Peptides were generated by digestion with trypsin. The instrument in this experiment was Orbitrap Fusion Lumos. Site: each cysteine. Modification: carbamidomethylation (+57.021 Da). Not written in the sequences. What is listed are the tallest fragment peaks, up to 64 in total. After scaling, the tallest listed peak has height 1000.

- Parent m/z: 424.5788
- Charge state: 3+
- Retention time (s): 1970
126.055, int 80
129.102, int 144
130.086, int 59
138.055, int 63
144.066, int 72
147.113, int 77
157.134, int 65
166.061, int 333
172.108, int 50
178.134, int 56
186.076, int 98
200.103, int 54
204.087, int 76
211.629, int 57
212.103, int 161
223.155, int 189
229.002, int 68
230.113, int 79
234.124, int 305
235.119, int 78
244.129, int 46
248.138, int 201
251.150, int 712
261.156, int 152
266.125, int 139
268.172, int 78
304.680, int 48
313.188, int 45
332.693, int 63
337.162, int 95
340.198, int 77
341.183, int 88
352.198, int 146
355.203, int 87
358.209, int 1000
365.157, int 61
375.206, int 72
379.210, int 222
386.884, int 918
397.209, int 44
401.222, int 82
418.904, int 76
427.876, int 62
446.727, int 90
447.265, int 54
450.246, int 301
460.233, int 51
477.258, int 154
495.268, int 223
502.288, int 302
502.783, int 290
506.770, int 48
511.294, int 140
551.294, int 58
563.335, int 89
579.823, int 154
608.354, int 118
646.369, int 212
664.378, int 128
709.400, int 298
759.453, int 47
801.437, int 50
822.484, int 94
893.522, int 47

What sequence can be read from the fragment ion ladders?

The precursor appears at m/z 424.5788 with charge 3+; its neutral mass is 1270.715 Da.

y series, C-terminal residue first, counted from water plus a proton (19.018):
y1 147.113: +128.095 = K
y2 261.156: +114.043 = N
y3 358.209: +97.053 = P
y4 495.268: +137.059 = H
y5 608.354: +113.086 = L/I
y6 709.400: +101.046 = T
y7 822.484: +113.084 = L/I
y8 893.522: +71.038 = A
Subtract the last y ion from the whole peptide (MH+): 378.20 = residues not identified by this step

b ions in order from the N-terminus, measured from a proton (1.007):
b2 251.150: +250.143 = perhaps H + L/I (order unknown)
b3 379.210: +128.060 = Q
b4 450.246: +71.036 = A
b5 563.335: +113.089 = L/I
b6 664.378: +101.043 = T

These singly charged ions give only part of the sequence: [250.143 Da]QALTLHPNK. L = Leu or Ile.

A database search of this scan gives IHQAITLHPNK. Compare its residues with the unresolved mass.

250.143 Da is IH, whose residues add up to 250.143.
Calculated mass 1270.715 Da; observed 1270.715 Da.

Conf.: confident, 99%
Peak assignments:
| m/z | ion |
|---|---|
| 147.113 | y1 +K |
| 261.156 | y2 +N |
| 358.209 | y3 +P |
| 495.268 | y4 +H |
| 248.138 | y4++ |
| 608.354 | y5 +L |
| 304.680 | y5++ |
| 709.400 | y6 +T |
| 355.203 | y6++ |
| 822.484 | y7 +I |
| 893.522 | y8 +A |
| 447.265 | y8++ |
| 511.294 | y9++ +Q |
| 579.823 | y10++ +H |
| 386.884 | y10+++ |
| 251.150 | b2 +IH |
| 379.210 | b3 +Q |
| 450.246 | b4 +A |
| 563.335 | b5 +I |
| 664.378 | b6 +T |
| 332.693 | b6++ |
| 129.102 | y1-H2O |
| 130.086 | y1-NH3 |
| 244.129 | y2-NH3 |
| 340.198 | y3-H2O |
| 341.183 | y3-NH3 |
| 477.258 | y4-H2O |
| 502.288 | y9-H2O++ |
| 502.783 | y9-NH3++ |
| 646.369 | b6-H2O |
| 759.453 | b7-H2O |
| 223.155 | a2 |
| 418.904 | precursor-NH3+++ |
| 172.108 | internal-QA-CO |
| 200.103 | internal-QA |
| 212.103 | internal-PN |
| 235.119 | internal-HP |
| 266.125 | internal-HQ |
| 313.188 | internal-QAI |
| 337.162 | internal-HQA |
| 352.198 | internal-TLH |